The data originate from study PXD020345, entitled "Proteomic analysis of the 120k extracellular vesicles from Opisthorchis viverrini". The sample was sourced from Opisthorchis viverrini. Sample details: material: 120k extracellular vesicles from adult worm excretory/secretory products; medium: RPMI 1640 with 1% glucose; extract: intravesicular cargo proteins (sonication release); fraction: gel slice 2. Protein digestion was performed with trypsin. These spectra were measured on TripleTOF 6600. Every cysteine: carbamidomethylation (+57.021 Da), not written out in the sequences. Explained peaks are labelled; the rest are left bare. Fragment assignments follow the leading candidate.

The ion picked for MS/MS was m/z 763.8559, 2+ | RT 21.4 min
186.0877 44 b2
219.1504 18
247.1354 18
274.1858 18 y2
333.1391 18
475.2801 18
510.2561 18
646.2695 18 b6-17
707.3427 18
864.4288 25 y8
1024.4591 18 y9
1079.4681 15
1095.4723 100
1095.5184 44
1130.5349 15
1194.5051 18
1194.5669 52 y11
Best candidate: GQFVACGSM[Oxidation]EGLVR
ID confidence: 0.90
Could also be: none
Chemical formula: C63H103N19O21S2
Mass error: -2.9 ppm
Cleavages seen: 5 of 13
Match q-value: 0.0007
Residues whose order the peaks leave open: G1-Q2, V4-A5, G7-L12, V13-R14